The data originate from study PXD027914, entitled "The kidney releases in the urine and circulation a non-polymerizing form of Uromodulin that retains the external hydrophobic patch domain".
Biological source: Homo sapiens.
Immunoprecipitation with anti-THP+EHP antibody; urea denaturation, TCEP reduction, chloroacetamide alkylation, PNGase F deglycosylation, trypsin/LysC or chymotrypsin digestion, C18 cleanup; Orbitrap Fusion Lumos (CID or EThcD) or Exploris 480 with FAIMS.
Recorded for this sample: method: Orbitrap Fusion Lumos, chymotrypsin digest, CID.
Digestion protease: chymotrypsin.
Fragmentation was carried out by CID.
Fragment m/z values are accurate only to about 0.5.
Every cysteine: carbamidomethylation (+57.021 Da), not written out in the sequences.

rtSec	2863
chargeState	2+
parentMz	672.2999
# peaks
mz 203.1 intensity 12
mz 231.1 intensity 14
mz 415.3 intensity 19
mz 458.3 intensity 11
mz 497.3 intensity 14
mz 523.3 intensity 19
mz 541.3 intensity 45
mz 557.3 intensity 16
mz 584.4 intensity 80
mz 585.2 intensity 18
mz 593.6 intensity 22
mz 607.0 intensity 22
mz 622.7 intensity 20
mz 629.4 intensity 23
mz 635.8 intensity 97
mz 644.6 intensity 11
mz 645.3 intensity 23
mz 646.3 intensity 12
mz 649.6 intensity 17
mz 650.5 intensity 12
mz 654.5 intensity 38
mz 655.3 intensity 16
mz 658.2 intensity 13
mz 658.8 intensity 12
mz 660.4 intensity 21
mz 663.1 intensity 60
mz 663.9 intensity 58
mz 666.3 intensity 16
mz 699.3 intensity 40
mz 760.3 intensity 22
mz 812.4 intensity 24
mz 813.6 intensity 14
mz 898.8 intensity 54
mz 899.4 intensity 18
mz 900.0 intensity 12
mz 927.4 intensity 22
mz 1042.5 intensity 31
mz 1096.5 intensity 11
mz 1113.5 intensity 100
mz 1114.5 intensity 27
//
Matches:
* VMADDLDSGHNGL (0.99)
Elemental formula: C54H86N16O22S | Calculated monoisotopic mass: 1342.5823 Da | Species: Homo sapiens | Precursor neutral mass: 1342.585 Da
Interpreted peaks:
y5	497.3
y6 +S	584.4
y7 +D	699.3
y8 +L	812.4
y9 +D	927.4
y10 +D	1042.5
y11 +A	1113.5
y11²⁺	557.3
b2 +VM	231.1
b6	645.3
b7 +D	760.3
b12²⁺	607.0
y11-NH3	1096.5
a2	203.1
parent-H2O²⁺	663.1
b6 isotope	646.3
y11 isotope	1114.5